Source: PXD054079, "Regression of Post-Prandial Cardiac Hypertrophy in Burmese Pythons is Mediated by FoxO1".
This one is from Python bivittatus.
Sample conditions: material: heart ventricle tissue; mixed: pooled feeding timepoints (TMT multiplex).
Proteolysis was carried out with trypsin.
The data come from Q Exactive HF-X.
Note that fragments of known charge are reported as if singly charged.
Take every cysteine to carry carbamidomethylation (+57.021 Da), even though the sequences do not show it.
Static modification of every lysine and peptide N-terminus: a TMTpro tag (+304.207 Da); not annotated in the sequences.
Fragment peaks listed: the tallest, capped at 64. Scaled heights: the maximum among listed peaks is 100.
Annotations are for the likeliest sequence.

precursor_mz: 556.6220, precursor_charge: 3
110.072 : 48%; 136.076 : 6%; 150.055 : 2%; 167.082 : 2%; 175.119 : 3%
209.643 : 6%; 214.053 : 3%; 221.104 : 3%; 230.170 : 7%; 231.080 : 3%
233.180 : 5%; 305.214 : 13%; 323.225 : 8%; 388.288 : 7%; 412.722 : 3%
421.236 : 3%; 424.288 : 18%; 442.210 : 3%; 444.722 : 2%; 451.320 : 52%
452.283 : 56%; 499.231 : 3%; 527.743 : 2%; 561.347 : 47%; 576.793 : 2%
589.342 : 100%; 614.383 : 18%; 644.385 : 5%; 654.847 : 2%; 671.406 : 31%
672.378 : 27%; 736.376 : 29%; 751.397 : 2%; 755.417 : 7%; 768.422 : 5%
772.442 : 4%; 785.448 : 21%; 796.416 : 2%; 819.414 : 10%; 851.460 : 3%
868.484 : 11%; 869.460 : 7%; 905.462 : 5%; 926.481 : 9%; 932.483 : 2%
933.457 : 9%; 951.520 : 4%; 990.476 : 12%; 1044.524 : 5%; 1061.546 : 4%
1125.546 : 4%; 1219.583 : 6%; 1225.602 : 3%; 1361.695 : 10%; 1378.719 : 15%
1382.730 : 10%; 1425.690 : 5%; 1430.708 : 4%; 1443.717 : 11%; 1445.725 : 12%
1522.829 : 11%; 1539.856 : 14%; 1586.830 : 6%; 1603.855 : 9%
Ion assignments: 451.32 -> y1 +K; 614.38 -> y2 +Y; 671.41 -> y3 +G; 785.45 -> y4 +N; 932.48 -> y5 +M[Oxidation]; 452.28 -> b1 +F; 589.34 -> b2 +H; 736.38 -> b3 +M[Oxidation]; 442.21 -> b4(2+) +M[Oxidation]; 499.23 -> b5(2+) +N; 527.74 -> b6(2+) +G; 768.42 -> y4-NH3; 868.48 -> y5-CH4SO; 672.38 -> b3-CH4SO; 819.41 -> b4-CH4SO; 933.46 -> b5-CH4SO; 990.48 -> b6-CH4SO; 424.29 -> a1; 561.35 -> a2; 110.07 -> H immonium; 136.08 -> Y immonium; 305.21 -> cleaved tag
Ranked matches:
- FHM[Oxidation]M[Oxidation]NGYK (0.99)
PTMs: oxidation on M3 and oxidation on M4 | Backbone bonds with an ion: 7 of 7 | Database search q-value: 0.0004 | From protein: Isoleucine--tRNA ligase, mitochondrial (IARS2, A0A9F2WAB4) | Residues: 216-223 | Precursor neutral mass: 1666.844 Da